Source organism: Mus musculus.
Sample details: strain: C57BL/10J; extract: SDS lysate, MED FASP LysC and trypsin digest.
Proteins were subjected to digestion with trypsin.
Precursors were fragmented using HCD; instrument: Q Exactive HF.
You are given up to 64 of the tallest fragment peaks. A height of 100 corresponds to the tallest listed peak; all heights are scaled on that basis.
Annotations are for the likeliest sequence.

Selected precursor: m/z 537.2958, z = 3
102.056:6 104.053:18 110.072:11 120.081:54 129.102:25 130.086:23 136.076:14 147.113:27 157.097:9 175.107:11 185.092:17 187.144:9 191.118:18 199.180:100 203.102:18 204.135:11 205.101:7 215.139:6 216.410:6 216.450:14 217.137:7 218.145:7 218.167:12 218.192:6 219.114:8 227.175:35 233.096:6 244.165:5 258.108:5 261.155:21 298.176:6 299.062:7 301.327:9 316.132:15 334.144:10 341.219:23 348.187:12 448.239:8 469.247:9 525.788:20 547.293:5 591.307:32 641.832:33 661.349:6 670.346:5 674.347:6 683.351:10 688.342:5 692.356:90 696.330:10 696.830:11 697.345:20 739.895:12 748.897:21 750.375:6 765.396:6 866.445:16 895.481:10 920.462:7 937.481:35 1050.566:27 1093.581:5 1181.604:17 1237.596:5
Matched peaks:
mz,ion
147.113,y1
204.135,y2
261.155,y3
348.187,y4
765.396,y7
866.445,y8
937.481,y9
469.247,y9^2+
1050.566,y10
525.788,y10^2+
1181.604,y11
591.307,y11^2+
641.832,y12^2+
692.356,y13^2+
748.897,y14^2+
227.175,b2
129.102,y1-H2O
130.086,y1-NH3
920.462,y9-NH3
683.351,y13-H2O^2+
739.895,y14-H2O^2+
199.180,a2
175.107,internal TT-CO
185.092,internal TT-H2O
187.144,internal LT-CO
203.102,internal TT
205.101,internal TM-CO
215.139,internal LT
233.096,internal TM
316.132,internal TTM-H2O
334.144,internal TTM
104.053,immonium M
120.081,immonium F
Suggested sequence: ILTTMLATRNFSGGK (high, 99%)
Modified residues: none | Elemental formula: C70H120N20O21S | Calculated mass: 1608.8658 Da | Cleavages seen: 12 of 14 | Protein: Calcium/calmodulin-dependent protein kinase type II subunit alpha (Camk2a, P11798) | Species: Mus musculus | Peptide ends: one end was not made by the enzyme | Order not shown by the fragments: R9-F11